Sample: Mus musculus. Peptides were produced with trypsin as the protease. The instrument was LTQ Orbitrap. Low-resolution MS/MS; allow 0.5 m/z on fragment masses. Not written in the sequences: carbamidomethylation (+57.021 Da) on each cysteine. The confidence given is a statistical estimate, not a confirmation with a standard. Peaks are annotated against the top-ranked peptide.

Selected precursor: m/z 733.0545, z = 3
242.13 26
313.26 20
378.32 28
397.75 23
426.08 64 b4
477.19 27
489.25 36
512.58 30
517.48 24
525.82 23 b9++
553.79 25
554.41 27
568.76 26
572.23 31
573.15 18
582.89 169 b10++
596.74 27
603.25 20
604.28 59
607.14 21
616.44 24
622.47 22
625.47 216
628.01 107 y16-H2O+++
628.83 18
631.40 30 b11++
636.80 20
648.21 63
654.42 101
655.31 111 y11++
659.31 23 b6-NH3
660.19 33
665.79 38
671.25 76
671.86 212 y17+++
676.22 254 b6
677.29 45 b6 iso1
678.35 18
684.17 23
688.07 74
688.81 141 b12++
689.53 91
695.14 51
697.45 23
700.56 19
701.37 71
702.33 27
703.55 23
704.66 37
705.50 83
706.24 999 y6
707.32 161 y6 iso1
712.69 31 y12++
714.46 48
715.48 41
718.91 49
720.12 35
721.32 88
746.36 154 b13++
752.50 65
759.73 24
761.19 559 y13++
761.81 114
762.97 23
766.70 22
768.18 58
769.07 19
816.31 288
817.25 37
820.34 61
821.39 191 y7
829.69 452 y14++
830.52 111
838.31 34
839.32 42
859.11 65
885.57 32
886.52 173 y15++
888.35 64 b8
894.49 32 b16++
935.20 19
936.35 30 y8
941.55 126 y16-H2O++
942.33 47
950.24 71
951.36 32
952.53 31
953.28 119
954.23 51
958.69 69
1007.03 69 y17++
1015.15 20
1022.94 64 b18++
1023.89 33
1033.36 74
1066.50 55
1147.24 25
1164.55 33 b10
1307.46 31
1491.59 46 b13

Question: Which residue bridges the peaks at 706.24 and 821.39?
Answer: The gap equals 115.15 and corresponds to aspartate (D), which has a residue mass of 115.03.

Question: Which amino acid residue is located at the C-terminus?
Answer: Lysine, written K.

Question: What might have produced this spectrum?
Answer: LALQLHPDR[+6.0201]NPDDPQAQEK[+6.0201] (confident)